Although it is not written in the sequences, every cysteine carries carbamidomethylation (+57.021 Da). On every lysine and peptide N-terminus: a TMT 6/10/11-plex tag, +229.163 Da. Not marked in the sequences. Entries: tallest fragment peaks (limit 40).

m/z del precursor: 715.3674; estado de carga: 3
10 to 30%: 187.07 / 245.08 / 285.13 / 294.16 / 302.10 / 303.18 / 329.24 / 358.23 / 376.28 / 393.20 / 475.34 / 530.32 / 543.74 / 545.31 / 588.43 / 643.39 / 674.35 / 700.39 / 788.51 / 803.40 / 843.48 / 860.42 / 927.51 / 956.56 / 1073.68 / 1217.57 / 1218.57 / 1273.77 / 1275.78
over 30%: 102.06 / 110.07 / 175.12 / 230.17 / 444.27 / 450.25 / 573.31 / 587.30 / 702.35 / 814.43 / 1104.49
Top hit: VDEETGEDLLNIHFQR (prob. 0.99)
Modifications: only the fixed ones; Chemical formula: C90[13C]4H147N24[15N]O32; Precursor mass error: +2.6 ppm; Intensity explained: 77%; Bonds covered: 14 of 15; Taxon: Rattus norvegicus; Measured neutral mass: 2143.080 Da
Peak labels:
mz,ion
102.06,imm E
110.07,imm H
175.12,y1
187.07,internal-GE
230.17,intact tag
245.08,internal-DE
285.13,internal-HF
294.16,y4++
302.10,internal-GED
303.18,y2
329.24,b1
444.27,b2
450.25,y3
545.31,a3
573.31,b3
587.30,y4
674.35,a4
700.39,y5
702.35,b4
803.40,b5
814.43,y6
860.42,b6
927.51,y7
1104.49,b8
1217.57,b9
1218.57,b9 13C
Further peaks fit a co-eluting peptide: QTALAELVK [z=2] - y1 376.28, y2 475.34, b3 530.32, y3 588.43, b4 643.39, y5 788.51, b6 843.48, b7 956.56, y8 1073.68

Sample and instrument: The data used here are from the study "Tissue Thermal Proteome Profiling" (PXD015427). Derived from Rattus norvegicus. Protein cleavage by trypsin. MS2 spectra: HCD, acquired on Q Exactive.